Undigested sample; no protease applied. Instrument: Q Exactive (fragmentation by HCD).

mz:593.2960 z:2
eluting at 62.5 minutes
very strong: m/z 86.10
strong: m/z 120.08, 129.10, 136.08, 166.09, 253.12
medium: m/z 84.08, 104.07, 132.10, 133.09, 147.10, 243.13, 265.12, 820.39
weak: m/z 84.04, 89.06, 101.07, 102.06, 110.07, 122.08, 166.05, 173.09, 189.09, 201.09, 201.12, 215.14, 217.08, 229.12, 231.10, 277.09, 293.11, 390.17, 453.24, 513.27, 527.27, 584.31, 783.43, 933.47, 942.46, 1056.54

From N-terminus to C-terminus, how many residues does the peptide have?
10 residues in total.

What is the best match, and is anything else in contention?
* M[Oxidation]ELKSTNISF, probability 99%

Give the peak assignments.
| m/z | ion |
|---|---|
| 86.10 | imm. L/I |
| 253.12 | y2 |
| 166.09 | y1 |
| 120.08 | imm. F |
| 820.39 | b7 |
| 84.08 | imm. K-NH3 |
| 243.13 | internal EL |
| 84.04 | imm. E-H2O |
| 277.09 | b2 |
| 933.47 | b8 |
| 215.14 | internal EL-CO |
| 102.06 | imm. E |
| 201.12 | internal IS |
| 189.09 | internal ST |
| 390.17 | b3 |

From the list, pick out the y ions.
y1 and y2.

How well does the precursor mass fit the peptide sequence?
m/z calculated: 593.2946. Resulting error: +2.3 ppm.

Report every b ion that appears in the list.
b2, b3, b7 and b8.

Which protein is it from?
PRELI domain containing protein 3B (PRELID3B, Q9Y3B1), residues 91 to 100.